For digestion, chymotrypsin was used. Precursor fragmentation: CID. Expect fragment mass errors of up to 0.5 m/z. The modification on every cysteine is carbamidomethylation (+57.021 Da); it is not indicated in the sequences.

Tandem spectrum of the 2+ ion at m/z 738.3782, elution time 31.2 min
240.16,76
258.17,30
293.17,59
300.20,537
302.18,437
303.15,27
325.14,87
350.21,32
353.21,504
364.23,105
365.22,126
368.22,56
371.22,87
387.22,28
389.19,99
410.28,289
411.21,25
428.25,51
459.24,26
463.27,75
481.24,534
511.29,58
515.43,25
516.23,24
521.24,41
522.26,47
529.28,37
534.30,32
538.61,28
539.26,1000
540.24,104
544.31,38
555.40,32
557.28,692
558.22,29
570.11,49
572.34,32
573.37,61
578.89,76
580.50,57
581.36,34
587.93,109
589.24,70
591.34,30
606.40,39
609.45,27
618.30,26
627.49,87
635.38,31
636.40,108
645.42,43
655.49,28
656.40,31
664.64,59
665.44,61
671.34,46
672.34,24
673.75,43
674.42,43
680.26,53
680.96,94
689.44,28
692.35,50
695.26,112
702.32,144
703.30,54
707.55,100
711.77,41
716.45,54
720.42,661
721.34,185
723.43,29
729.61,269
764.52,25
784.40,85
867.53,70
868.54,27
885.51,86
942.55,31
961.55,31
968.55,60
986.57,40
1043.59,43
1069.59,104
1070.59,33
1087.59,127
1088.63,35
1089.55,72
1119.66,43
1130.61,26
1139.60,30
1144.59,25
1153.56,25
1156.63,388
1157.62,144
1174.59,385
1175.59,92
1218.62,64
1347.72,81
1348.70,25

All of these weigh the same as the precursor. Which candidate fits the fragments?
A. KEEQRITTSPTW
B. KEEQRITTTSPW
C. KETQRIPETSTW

The answer is B. The b and y ions that match come to 17 for A, 23 for B and 7 for C.

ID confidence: confident
Labelled peaks:
240.16  b2-H2O
258.17  b2
302.18  y2
371.22  y3-H2O
387.22  b3
389.19  y3
481.24  y8++
515.43  b4
573.37  y5-H2O
587.93  b10++
591.34  y5
636.40  b11++
671.34  b5
672.34  b5 isotope
692.35  y6
729.61  prec-H2O++
784.40  b6
867.53  b7-H2O
885.51  b7
961.55  y8
968.55  b8-H2O
986.57  b8
1069.59  b9-H2O
1087.59  b9
1088.63  b9 isotope
1089.55  y9
1156.63  b10-H2O
1174.59  b10
1175.59  b10 isotope
1218.62  y10
1347.72  y11
1348.70  y11 isotope